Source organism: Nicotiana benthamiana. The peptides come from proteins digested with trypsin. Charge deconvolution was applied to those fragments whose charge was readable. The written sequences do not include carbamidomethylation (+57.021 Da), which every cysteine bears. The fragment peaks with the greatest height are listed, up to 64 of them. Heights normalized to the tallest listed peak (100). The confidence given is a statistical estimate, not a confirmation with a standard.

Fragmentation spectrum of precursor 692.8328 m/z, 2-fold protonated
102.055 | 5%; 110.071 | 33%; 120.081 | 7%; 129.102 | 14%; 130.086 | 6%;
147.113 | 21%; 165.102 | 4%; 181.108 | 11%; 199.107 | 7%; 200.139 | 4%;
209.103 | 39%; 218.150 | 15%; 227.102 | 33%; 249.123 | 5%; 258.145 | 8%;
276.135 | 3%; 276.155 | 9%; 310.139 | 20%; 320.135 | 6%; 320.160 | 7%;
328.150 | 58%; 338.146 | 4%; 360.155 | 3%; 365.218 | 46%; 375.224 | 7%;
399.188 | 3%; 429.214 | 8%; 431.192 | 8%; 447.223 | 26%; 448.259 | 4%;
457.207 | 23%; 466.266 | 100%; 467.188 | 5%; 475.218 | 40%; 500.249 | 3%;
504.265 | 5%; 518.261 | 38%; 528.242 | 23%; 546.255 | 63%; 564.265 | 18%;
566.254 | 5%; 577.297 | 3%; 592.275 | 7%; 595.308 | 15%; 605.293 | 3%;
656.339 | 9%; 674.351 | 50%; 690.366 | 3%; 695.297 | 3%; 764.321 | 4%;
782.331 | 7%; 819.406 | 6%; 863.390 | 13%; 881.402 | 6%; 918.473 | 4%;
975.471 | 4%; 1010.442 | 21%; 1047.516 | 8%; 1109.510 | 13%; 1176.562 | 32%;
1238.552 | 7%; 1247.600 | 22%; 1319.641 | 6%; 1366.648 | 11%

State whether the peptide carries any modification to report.
Modifications to report: none.

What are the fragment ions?
imm(E) 102.055, imm(H) 110.071, y1-H2O 129.102, y1-NH3 130.086, y1 147.113, a2 181.108, b2 209.103, y2-H2O 258.145, y2 276.155, b3-H2O 320.135, b3 338.146, y3 375.224, b4 467.188, y4 504.265, b10-H2O^2+ 546.255, b5 566.254, y6 690.366, b6 695.297, b7-H2O 764.321, b7 782.331, y7 819.406, b8-H2O 863.390, b8 881.402, y8 918.473, b9 1010.442, y9 1047.516, b10 1109.510, y10 1176.562, b11 1238.552, y11 1247.600

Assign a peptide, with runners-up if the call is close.
HAEEVESVEVEK, probability 99%

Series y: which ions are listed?
y1, y2, y3, y4, y6, y7, y8, y9, y10 and y11.

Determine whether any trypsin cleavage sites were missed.
Zero missed sites.

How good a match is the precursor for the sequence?
Against the calculated m/z of 692.8332, the error is -0.5 ppm.

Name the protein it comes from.
Probable nucleolar protein 5-2 (LOC104220418, A0A1U7VTB3, Nicotiana sylvestris), residues 511 to 522 (other genes whose proteins hold it: 1).